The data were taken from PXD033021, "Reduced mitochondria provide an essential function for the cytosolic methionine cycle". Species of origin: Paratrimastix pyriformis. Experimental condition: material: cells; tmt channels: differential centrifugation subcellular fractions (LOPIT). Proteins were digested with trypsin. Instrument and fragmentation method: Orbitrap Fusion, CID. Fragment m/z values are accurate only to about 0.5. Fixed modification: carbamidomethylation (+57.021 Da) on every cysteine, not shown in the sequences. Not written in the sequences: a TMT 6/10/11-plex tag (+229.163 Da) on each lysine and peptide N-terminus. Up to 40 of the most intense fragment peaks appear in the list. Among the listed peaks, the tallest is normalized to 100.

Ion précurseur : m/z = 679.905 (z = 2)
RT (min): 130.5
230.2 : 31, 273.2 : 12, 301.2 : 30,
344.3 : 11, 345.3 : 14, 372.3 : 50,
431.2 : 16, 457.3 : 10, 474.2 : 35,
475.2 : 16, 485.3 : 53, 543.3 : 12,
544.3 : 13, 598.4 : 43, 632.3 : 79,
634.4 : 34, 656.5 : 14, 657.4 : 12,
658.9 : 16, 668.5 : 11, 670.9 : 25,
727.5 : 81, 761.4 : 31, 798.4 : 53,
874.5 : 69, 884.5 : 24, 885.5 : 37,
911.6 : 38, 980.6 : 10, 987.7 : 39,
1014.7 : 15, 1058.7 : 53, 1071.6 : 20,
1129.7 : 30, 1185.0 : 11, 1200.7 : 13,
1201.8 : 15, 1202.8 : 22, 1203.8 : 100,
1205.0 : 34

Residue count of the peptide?
10 residues long.

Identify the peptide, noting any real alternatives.
#1 AAILEALCLR (99%)

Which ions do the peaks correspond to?
273.2: a1
301.2: b1
344.3: a2
372.3: b2
431.2: y3-NH3
457.3: a3
485.3: b3
543.3: y4-H2O
544.3: y4-NH3
598.4: b4
632.3: y5
670.9: parent-H2O++
727.5: b5
761.4: y6
798.4: b6
874.5: y7
911.6: b7
987.7: y8
1058.7: y9
1071.6: b8

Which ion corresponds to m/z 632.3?
Peak at m/z 632.3, assigned y5: the last 5 residues (ALCLR), charge 1+.